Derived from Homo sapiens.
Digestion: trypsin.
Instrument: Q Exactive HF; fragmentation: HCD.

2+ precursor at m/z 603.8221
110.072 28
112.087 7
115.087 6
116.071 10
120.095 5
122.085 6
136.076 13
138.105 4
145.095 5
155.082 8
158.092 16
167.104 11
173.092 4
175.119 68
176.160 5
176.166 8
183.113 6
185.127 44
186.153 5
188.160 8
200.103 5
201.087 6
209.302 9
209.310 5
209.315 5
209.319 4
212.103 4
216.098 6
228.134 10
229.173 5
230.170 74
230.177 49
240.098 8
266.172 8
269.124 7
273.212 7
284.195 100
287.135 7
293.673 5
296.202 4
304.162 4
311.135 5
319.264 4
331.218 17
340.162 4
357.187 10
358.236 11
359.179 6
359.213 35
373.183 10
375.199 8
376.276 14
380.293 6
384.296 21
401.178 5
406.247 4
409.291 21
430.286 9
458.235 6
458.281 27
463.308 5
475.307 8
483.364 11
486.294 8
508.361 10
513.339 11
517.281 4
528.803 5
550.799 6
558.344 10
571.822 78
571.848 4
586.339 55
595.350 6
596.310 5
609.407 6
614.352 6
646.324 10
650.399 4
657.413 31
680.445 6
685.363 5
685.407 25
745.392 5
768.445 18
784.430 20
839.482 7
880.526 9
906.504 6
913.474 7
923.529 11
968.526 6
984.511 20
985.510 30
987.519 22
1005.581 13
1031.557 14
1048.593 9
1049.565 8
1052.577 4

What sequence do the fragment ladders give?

The 2+ precursor ion, m/z 603.8221, has neutral mass 1205.630 Da.

Here is the y series, read from the C-terminus and starting from water plus a proton (19.018):
y1 175.119: +156.101 = R
y2 304.162: +129.043 = E
y3 375.199: +71.037 = A
Step from the last y ion to MH+: 831.44 = a gap (residues unknown)

b ladder from the N-terminus, baseline proton = 1.007:
b1 359.213: +358.206 = E with the terminal +229.16
b2 458.281: +99.068 = V
b3 586.339: +128.058 = Q
b4 685.407: +99.068 = V

Across the two ladders, b 685.407 to the complement of y 375.199: 147.04 = M(+15.99)

The peptide that matches is [TMT6plex]-EVQVM[Oxidation]AER, with a calculated mass of 1205.628 Da.

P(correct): 99%
Identified fragments:
112.087 R-NH3 immonium
158.092 y(1)-NH3
175.119 y(1)
230.170 intact tag
287.135 y(2)-NH3
304.162 y(2)
331.218 a(1)
357.187 y(3)-H2O
359.213 b(1)
375.199 y(3)
430.286 a(2)
458.235 y(4)-CH4SO
458.281 b(2)
558.344 a(3)
571.822 parent-CH4SO^2+
586.339 b(3)
657.413 a(4)
685.363 y(6)-CH4SO
685.407 b(4)
768.445 b(5)-CH4SO
784.430 y(7)-CH4SO
839.482 b(6)-CH4SO
968.526 b(7)-CH4SO